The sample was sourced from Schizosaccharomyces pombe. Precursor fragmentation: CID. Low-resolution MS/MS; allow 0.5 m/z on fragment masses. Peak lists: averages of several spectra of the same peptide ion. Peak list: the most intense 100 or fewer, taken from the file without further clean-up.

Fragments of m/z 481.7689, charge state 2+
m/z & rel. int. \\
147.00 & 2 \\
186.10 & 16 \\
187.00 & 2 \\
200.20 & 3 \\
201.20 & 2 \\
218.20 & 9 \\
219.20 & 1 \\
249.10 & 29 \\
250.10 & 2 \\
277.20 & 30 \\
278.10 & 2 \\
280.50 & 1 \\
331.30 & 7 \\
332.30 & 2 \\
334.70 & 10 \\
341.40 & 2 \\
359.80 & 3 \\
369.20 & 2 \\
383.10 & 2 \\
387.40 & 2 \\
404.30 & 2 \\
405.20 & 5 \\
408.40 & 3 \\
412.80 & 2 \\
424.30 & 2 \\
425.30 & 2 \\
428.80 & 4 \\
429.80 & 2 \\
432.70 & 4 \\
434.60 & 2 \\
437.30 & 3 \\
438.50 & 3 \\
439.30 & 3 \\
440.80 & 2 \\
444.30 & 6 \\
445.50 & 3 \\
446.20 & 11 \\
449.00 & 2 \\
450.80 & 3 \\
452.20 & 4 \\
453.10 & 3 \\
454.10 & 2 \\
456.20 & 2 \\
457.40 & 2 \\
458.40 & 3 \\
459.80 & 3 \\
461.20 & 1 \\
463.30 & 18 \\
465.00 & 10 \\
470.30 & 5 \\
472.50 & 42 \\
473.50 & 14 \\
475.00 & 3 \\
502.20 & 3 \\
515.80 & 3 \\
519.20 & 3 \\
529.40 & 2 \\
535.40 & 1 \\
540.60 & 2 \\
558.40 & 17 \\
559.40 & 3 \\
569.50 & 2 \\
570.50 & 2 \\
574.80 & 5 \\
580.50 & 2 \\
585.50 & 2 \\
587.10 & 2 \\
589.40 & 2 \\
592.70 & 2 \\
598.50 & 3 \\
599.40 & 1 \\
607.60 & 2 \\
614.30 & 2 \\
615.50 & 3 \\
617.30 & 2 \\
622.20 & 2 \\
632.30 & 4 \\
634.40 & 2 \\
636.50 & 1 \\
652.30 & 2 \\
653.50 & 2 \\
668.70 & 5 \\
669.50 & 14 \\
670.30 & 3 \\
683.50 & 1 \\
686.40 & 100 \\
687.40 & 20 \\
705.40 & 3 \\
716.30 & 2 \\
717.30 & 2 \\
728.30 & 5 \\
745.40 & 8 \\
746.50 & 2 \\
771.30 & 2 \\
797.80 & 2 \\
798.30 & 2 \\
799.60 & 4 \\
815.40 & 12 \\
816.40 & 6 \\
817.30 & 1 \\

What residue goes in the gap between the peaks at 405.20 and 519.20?
They sit 114.00 apart, and that matches asparagine (N) (residue mass 114.04).

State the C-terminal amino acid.
It is lysine (K).

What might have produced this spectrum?
FEQNLIAK
Confidence: firm

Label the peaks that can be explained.
* 200.20 = y2-H2O
* 218.20 = y2
* 249.10 = a2
* 277.20 = b2
* 331.30 = y3
* 405.20 = b3
* 444.30 = y4
* 472.50 = p-H2O 2+
* 502.20 = b4-NH3
* 519.20 = b4
* 558.40 = y5
* 559.40 = y5 M+1
* 632.30 = b5
* 669.50 = y6-NH3
* 686.40 = y6
* 687.40 = y6 M+1
* 745.40 = b6
* 746.50 = b6 M+1
* 815.40 = y7

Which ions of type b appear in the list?
b2, b3, b4, b5 and b6.

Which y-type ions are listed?
y2, y3, y4, y5, y6 and y7.

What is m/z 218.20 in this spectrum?
Assignment for m/z 218.20: y2, i.e. the last 2 residues (AK), charge 1+.